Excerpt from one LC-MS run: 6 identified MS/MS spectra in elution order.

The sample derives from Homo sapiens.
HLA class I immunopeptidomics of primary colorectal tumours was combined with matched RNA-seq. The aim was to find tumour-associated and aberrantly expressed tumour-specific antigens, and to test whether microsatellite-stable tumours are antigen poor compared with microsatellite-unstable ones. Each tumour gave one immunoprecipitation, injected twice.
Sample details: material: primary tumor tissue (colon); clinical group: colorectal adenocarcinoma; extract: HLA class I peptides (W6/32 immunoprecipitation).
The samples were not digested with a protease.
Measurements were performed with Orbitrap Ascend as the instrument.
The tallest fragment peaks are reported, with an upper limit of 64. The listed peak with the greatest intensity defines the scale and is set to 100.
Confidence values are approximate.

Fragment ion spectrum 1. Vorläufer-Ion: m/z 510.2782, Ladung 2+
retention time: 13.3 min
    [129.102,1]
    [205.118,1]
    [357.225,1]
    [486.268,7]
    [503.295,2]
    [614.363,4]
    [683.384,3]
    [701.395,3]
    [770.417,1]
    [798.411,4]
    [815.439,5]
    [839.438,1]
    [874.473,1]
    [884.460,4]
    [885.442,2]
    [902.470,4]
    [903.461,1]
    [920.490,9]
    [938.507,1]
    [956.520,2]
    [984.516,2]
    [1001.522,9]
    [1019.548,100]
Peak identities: 205.118 (y2) | 357.225 (b3) | 486.268 (b4) | 614.363 (b5) | 683.384 (b6-18) | 701.395 (b6) | 798.411 (b7-17) | 815.439 (b7) | 874.473 (a8) | 884.460 (b8-18) | 885.442 (b8-17) | 902.470 (b8) | 1019.548 (precursor)
Peptide call: RSIEKSNSV
Confidence: very high

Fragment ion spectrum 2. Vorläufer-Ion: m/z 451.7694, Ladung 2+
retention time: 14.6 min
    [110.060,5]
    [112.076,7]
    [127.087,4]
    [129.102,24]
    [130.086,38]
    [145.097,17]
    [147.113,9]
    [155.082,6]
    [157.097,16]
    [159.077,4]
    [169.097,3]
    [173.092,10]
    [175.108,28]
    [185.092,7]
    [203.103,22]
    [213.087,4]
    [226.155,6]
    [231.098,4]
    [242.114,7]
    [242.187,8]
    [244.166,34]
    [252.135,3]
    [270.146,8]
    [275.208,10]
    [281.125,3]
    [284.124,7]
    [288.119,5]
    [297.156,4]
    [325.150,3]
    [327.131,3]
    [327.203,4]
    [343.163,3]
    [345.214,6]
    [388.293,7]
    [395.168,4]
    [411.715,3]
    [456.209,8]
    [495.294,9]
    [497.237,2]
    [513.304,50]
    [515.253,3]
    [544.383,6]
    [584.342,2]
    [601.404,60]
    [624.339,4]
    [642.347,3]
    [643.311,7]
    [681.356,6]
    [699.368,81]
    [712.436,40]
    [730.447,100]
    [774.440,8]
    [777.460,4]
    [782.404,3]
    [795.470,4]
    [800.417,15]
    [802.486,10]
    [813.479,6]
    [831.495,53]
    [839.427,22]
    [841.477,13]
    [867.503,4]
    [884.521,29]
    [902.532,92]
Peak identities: 129.102 (y1-18) | 130.086 (y1-17) | 145.097 (a2) | 147.113 (y1) | 155.082 (b2-18) | 173.092 (b2) | 275.208 (y2) | 284.124 (b3-18) | 288.119 (internal-TEG) | 327.203 (internal-GGVL) | 343.163 (internal-EGGV) | 388.293 (y3) | 497.237 (b6-18) | 544.383 (y5) | 601.404 (y6) | 712.436 (y7-18) | 730.447 (y7) | 813.479 (y8-18) | 831.495 (y8) | 902.532 (precursor)
Peptide call: ATEGGVLKK
Confidence: very high
Likely co-fragmented peptide: TTGEPATPK, 2+, precursor 451.24. Ions: 203.103 (b2) | 244.166 (y2) | 345.214 (y3) | 513.304 (y5) | 642.347 (y6) | 699.368 (y7) | 800.417 (y8)

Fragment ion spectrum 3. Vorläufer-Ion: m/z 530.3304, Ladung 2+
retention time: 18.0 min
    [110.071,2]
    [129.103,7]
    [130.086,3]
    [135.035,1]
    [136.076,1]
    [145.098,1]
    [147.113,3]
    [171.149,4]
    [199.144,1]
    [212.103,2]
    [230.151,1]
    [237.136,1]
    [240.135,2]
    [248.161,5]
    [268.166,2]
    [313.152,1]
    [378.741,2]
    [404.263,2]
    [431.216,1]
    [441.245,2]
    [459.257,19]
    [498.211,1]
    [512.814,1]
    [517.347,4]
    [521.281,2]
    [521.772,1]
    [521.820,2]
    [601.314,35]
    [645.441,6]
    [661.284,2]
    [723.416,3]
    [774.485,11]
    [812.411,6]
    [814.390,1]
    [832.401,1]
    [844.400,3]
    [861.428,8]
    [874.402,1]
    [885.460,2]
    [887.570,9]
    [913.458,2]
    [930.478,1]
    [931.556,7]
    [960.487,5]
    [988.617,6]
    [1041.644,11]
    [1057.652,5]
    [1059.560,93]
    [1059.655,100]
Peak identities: 129.103 (y1-18) | 130.086 (y1-17) | 145.098 (a2) | 147.113 (y1) | 230.151 (y2-18) | 248.161 (y2) | 268.166 (b3-18) | 378.741 (y6-18(2+)) | 404.263 (y3) | 517.347 (y4) | 521.820 (precursor-17(2+)) | 645.441 (y5) | 774.485 (y6) | 887.570 (y7) | 988.617 (y8) | 1059.655 (precursor)
Peptide call: ATIEKIRTK
Confidence: high
Likely co-fragmented peptide: VVMRDPNTK, 2+, precursor 530.29. Ions: 199.144 (b2) | 459.257 (y4) | 601.314 (b5) | 812.411 (b7) | 861.428 (y7) | 913.458 (b8)

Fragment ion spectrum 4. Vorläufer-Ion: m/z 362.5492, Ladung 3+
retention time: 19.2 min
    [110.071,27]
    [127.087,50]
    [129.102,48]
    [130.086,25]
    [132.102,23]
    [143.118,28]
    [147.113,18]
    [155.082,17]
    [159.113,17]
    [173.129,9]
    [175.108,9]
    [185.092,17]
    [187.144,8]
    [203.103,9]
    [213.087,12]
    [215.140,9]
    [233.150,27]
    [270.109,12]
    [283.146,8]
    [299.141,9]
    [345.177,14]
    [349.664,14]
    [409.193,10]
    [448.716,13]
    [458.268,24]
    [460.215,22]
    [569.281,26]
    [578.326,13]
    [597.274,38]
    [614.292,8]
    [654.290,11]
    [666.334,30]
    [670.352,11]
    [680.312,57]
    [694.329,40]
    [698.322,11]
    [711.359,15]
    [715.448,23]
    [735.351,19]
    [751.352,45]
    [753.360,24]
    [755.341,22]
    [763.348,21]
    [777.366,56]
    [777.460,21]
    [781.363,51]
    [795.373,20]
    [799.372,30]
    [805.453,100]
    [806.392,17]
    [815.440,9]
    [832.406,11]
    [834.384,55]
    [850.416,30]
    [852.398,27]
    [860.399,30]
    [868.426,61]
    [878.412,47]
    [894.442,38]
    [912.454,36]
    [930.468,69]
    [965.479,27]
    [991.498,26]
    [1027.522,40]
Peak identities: 129.102 (y1-18) | 130.086 (y1-17) | 143.118 (a2) | 147.113 (y1) | 173.129 (y3(2+)) | 458.268 (y9(2+)) | 715.448 (y7)
Peptide call: AVAEGAKNVVK
Confidence: high
Likely co-fragmented peptide: GPDSTRHTTL, 3+, precursor 362.18. Ions: 132.102 (y1) | 155.082 (b2) | 233.150 (y2) | 270.109 (b3) | 614.292 (b6) | 751.352 (b7) | 815.440 (y7) | 852.398 (b8) | 930.468 (y8) | 1027.522 (y9)

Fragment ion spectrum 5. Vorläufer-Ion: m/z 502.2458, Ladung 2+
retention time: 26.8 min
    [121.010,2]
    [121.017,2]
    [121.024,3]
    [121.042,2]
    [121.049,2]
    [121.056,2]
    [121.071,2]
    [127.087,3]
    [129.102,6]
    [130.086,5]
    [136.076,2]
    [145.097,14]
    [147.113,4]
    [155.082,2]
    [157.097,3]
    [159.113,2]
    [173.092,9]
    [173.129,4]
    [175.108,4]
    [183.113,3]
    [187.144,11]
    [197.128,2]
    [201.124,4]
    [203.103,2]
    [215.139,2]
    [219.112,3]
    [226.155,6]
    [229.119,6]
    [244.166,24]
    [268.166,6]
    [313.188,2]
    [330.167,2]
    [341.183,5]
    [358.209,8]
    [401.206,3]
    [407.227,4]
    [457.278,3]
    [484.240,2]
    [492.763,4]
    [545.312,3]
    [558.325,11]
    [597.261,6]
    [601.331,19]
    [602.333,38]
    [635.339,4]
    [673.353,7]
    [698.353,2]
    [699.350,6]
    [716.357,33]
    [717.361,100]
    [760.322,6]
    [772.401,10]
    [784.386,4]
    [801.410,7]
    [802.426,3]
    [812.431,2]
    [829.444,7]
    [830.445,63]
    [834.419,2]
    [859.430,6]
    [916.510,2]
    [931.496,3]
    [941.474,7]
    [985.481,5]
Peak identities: 129.102 (y1-18) | 130.086 (y1-17) | 136.076 (immonium Y) | 147.113 (y1) | 226.155 (y2-18) | 244.166 (y2) | 407.227 (y3) | 597.261 (b6) | 635.339 (y5) | 760.322 (b7) | 772.401 (y6) | 859.430 (y7)
Peptide call: GSSHLDYPK
Confidence: high
Likely co-fragmented peptide: ATIDGSVNPK, 2+, precursor 501.27. Ions: 173.092 (b2) | 358.209 (y3) | 401.206 (b4) | 457.278 (y4) | 601.331 (y6) | 716.357 (y7) | 829.444 (y8)

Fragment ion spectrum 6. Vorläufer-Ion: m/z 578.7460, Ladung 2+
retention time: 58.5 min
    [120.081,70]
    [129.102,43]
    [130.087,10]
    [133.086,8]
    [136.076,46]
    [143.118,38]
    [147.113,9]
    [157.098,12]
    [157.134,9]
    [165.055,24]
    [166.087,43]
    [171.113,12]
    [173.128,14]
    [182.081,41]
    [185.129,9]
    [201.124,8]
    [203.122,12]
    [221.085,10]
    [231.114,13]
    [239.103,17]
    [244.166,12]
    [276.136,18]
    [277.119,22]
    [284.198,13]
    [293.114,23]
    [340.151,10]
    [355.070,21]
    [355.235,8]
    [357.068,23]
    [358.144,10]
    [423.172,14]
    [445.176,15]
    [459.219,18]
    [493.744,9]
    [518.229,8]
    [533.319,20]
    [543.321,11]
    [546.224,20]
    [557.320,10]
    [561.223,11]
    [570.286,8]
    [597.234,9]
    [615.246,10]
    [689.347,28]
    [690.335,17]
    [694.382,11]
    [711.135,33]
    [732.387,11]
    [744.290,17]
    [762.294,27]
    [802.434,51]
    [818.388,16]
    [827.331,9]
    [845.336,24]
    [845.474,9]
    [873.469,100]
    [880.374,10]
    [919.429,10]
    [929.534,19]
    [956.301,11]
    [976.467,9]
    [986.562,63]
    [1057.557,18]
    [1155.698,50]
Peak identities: 120.081 (immonium F) | 157.098 (a2) | 166.087 (y1) | 276.136 (y2-18) | 277.119 (y2-17) | 445.176 (b4) | 518.229 (a5) | 546.224 (b5) | 615.246 (b6-18) | 744.290 (b7-18) | 762.294 (b7) | 845.336 (b8-18)
Peptide call: SPMETSETQF
Confidence: high
Likely co-fragmented peptide: AVIAINEAVEK, 2+, precursor 578.83. Ions: 147.113 (y1) | 171.113 (b2) | 284.198 (b3) | 355.235 (b4) | 689.347 (y6) | 802.434 (y7) | 873.469 (y8)